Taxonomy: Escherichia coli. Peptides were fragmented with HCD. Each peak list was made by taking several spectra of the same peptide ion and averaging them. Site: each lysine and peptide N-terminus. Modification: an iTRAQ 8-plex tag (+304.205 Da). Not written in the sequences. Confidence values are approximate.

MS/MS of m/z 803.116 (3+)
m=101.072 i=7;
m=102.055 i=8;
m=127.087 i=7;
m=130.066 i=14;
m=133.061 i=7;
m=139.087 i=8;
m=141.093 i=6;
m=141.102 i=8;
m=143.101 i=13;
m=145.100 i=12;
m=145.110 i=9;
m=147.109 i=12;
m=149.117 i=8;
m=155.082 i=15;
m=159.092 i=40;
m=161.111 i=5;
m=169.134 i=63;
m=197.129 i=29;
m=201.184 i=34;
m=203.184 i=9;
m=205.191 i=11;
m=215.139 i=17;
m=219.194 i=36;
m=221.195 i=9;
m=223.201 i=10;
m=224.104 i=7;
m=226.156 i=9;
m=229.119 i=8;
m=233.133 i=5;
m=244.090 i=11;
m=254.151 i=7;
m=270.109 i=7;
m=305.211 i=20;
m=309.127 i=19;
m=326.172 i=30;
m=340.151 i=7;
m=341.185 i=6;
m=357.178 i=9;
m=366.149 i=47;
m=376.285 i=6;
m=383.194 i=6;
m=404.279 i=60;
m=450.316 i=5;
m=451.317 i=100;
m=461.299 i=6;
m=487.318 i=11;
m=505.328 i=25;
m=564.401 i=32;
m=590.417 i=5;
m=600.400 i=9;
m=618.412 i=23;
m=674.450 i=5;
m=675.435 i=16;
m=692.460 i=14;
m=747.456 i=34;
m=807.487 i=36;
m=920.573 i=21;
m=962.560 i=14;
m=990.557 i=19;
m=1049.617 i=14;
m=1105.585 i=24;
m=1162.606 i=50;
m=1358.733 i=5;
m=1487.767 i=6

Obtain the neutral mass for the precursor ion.
By the relation M = (m/z − 1.00728) × 3, M is 2406.326 Da.

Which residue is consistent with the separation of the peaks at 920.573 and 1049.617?
Gap 129.044: glutamate (E), residue mass 129.043.

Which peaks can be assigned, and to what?
y1 451.317 | y2 564.401 | y3 692.460 | y4 807.487 | y5 920.573 | y6 1049.617 | b1 404.279 | b2 505.328 | b3 618.412 | b4 747.456 | b6 990.557 | b7 1105.585 | b8 1162.606 | b10 1358.733 | b11 1487.767 | y3-H2O 674.450 | y3-NH3 675.435 | b2-H2O 487.318 | b3-H2O 600.400 | a1 376.285 | a3 590.417 | a6 962.560 | GP-CO internal 127.087 | GP internal 155.082 | PV-CO internal 169.134 | PV internal 197.129 | TI internal 215.139 | VE internal 229.119 | DQ internal 244.090 | GPV internal 254.151 | N[+0.9840]GP internal 270.109 | PVE internal 326.172 | IDQ internal 357.178 | GPVE internal 383.194 | imm Q 101.072 | imm E 102.055 | imm W 159.092 | cleaved tag 305.211

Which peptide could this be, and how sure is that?
VTIEGWN[+0.9840]GPVEIDQIK
Posterior probability: 99%

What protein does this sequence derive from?
Uracil phosphoribosyltransferase (upp, P0A8F0), residues 52 to 67.

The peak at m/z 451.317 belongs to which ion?
For m/z 451.317, the assignment is y1: the last residue (K), charge 1+.

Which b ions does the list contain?
b1, b2, b3, b4, b6, b7, b8, b10 and b11.